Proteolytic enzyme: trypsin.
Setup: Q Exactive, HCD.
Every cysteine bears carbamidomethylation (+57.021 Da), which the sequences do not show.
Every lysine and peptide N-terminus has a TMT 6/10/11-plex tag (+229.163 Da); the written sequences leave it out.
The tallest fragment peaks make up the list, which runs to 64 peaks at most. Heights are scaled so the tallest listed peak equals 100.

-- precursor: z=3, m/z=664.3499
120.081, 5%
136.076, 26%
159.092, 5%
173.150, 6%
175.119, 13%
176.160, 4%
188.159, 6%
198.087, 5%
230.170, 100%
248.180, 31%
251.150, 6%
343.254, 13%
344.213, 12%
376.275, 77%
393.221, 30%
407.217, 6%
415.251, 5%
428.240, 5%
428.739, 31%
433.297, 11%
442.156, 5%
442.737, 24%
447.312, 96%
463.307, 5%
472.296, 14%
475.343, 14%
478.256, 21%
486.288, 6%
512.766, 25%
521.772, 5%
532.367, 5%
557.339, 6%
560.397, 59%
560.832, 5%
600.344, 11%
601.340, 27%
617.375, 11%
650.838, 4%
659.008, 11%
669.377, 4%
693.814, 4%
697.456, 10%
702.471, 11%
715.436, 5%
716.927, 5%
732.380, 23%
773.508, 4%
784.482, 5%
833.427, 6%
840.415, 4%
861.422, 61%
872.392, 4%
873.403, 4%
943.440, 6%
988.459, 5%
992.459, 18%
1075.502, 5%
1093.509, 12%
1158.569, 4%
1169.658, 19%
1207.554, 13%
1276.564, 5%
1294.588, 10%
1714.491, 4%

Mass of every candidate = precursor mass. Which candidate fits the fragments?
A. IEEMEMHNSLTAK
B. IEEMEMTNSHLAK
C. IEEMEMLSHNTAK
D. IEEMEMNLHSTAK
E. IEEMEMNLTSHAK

Answer B: IEEMEMTNSHLAK.

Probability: 99%
Ions assigned: {"whole tag": 230.170, "int(HL)": 251.150, "b1+": 343.254, "y1+": 376.275, "y2+": 447.312, "b2+": 472.296, "y3+": 560.397, "b3+": 601.340, "y4+": 697.456, "b4+": 732.380, "y5+": 784.482, "a5+": 833.427, "b5+": 861.422, "b6+": 992.459, "b7-H2O+": 1075.502, "b7+": 1093.509, "b8+": 1207.554, "b9-H2O+": 1276.564, "b9+": 1294.588}